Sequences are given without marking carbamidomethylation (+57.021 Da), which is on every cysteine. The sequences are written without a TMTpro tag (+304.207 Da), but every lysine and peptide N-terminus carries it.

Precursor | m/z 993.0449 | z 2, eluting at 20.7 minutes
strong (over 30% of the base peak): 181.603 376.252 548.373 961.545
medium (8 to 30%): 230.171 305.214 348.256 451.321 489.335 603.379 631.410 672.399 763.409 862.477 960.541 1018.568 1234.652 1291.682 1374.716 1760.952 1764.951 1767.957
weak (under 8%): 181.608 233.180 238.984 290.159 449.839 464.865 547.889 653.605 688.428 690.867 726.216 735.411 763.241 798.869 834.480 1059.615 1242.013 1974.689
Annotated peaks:
cleaved tag: 305.214
a(1): 348.256
b(1): 376.252
y(1): 451.321
b(2): 489.335
y(2): 548.373
b(3): 603.379
y(3)-CH4SO: 631.410
y(4)-CH4SO: 688.428
a(4): 735.411
b(4): 763.409
a(5): 834.480
b(5): 862.477
y(7)-CH4SO: 960.541
b(6): 961.545
b(7): 1018.568
y(8)-CH4SO: 1059.615
Interpretation: ALNCVVGSQGM[Oxidation]PK
Posterior probability: 99%
Modifications: oxidation on M11
Calculated monoisotopic mass: 1984.0731 Da
Mass error: +1.1 ppm
Share of listed intensity explained: 57%
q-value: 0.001
Protein's organism: Mus musculus
Stretches of unproven order: S8-M11

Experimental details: The sample derives from Mus musculus. Proteins were subjected to digestion with trypsin. MS2 spectra: HCD, acquired on Orbitrap Eclipse.